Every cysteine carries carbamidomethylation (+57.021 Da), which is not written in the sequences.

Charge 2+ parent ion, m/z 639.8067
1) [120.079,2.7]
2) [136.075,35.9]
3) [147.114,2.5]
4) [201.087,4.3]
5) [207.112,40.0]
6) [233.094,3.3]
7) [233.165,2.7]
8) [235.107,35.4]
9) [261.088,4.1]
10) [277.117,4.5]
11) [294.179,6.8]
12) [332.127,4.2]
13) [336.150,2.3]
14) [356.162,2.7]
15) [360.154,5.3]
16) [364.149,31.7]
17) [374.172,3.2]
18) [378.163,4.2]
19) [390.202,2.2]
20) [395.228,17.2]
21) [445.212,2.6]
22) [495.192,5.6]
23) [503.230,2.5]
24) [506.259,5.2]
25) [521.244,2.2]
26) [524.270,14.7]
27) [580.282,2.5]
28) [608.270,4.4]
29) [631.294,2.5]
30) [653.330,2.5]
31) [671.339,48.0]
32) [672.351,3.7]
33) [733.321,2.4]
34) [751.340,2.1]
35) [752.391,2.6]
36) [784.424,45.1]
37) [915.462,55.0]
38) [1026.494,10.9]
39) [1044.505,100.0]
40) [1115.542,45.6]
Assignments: 147.114 = y1 +K | 294.179 = y2 +F | 395.228 = y3 +T | 524.270 = y4 +E | 671.339 = y5 +F | 784.424 = y6 +L | 915.462 = y7 +M | 1044.505 = y8 +E | 1115.542 = y9 +A | 235.107 = b2 +YA | 364.149 = b3 +E | 495.192 = b4 +M | 608.270 = b5 +L | 506.259 = y4-H2O | 653.330 = y5-H2O | 1026.494 = y8-H2O | 207.112 = a2 | 580.282 = a5 | 631.294 = precursor-NH3²⁺ | 201.087 = internal AE | 233.094 = internal EM-CO | 261.088 = internal EM | 277.117 = internal FE | 332.127 = internal AEM | 356.162 = internal EML-H2O | 360.154 = internal FET-H2O | 374.172 = internal EML | 378.163 = internal FET | 390.202 = internal LFE | 445.212 = internal AEML | 521.244 = internal EMLF | 120.079 = Imm-F | 136.075 = Imm-Y
Match: YAEMLFETFK (very high)
Modified residues: none
Molecular formula: C61H87N11O17S
Monoisotopic mass: 1277.6002 Da
Mass error: -1.1 ppm
Backbone bonds with an ion: 9 of 9
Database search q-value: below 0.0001
Order taken from the database: none

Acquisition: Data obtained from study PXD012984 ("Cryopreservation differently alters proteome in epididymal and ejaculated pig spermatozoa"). Sample organism: Sus scrofa domesticus. The proteins were cleaved with trypsin. Source instrument: TripleTOF 5600.